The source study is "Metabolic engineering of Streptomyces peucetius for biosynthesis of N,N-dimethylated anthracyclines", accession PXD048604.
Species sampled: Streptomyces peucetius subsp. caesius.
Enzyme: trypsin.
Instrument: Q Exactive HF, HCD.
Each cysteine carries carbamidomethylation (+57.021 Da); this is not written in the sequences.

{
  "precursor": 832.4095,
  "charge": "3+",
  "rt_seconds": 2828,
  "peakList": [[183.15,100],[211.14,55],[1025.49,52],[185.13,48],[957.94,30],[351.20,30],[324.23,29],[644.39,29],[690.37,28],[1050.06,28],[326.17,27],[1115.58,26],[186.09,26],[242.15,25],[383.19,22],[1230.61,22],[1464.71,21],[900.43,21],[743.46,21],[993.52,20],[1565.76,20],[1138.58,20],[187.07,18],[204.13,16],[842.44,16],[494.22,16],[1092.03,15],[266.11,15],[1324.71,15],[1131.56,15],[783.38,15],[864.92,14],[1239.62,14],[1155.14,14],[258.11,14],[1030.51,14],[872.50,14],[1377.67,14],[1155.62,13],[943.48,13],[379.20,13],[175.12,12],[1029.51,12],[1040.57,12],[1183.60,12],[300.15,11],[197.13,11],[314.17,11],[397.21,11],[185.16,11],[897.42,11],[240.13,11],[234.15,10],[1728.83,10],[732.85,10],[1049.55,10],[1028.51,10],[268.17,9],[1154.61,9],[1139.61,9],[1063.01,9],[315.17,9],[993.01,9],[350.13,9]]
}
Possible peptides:
1. LAEGPIDAYTSFDNEEVGRVQGK | high, 99%
Modifications: none
Theoretical neutral mass: 2494.1976 Da
Error: +3.6 ppm
Share of listed intensity explained: 38%
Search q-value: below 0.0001
Observed mass: 2494.207 Da
Peak identities:
b2	185.13
y17++	957.94
y6	644.39
int. PID	326.17
y10	1115.58
int. GPID	383.19
y11	1230.61
y13	1464.71
y16++	900.43
y7	743.46
y14	1565.76
y2	204.13
y14++	783.38
y15++	864.92
int. AEG	258.11
y8	872.50
y12	1377.67
int. IDA	300.15
b3	314.17
int. EGPI	397.21
y15	1728.83
y13++	732.85
int. GPI	268.17
y19++	1063.01
y3-NH3	315.17
int. DAY	350.13